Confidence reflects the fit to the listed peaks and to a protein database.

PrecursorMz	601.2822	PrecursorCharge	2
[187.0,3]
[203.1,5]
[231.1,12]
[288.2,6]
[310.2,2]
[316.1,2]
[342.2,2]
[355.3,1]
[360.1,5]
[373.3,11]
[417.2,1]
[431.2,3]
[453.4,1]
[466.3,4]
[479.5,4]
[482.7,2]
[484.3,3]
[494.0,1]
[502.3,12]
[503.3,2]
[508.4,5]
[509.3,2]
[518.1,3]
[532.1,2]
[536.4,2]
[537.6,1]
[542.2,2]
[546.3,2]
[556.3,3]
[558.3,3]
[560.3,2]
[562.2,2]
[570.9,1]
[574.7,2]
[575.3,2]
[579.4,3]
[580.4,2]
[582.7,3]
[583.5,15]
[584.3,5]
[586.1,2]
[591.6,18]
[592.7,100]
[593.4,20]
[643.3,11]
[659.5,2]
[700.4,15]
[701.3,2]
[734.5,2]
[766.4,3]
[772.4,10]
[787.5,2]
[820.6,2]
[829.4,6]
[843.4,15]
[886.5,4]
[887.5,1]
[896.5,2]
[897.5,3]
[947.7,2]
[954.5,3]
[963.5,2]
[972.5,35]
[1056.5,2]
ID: GEEGEVVEPEK (firm)
Chemical formula: C50H80N12O22; Intensity explained: 39%; Taxon: Trypanosoma brucei; Residues the ladder does not order: G1-E2, G4-K11
Fragment assignments: 886.5 -> y8; 508.4 -> y9++; 187.0 -> b2; 316.1 -> b3; 288.2 -> a3; 373.3 -> y3 or b4; 502.3 -> y4 or b5; 700.4 -> b7 or y6; 592.7 -> precursor-H2O++; 887.5 -> y8 M+1

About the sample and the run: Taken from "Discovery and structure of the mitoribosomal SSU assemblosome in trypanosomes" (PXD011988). Species sampled: Trypanosoma brucei brucei TREU927. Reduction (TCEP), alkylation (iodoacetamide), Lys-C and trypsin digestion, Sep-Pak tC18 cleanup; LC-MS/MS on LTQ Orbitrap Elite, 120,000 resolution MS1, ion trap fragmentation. Recorded for this sample: strain: TREU927; material: affinity-purified mitoribosomal small subunit assembly intermediate. Peptides were generated by digestion with trypsin. Acquired on LTQ Orbitrap Elite. Low-resolution MS/MS; allow 0.5 m/z on fragment masses.